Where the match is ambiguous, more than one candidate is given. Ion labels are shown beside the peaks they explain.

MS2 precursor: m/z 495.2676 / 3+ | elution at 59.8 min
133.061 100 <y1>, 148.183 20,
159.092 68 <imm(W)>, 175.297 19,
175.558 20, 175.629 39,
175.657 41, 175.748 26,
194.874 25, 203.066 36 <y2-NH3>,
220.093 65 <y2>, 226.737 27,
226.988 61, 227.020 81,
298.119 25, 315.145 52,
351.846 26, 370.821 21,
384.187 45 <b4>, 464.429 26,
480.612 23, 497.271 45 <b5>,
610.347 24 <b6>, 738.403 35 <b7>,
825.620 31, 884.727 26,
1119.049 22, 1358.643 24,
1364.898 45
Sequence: SPAQILQWQVLSN
Probability: 99%
Calculated monoisotopic mass: 1482.7831 Da
Error: -1.4 ppm
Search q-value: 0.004
Protein match: Kappa-casein (CSN3, P02668)
Location: 90-102
Species: Bos taurus
Termini: one end was not made by the enzyme
Order not fixed by the main ion series: S1-Q4, W8-L11

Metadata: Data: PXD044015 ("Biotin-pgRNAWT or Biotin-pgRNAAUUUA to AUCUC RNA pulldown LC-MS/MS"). Material from Homo sapiens was analysed. Conditions of this sample: material: cell lysate; extract: RNA pulldown eluate (biotinylated pgRNA bait). Protease for the digest: trypsin. Measured on Orbitrap Exploris 480 (HCD).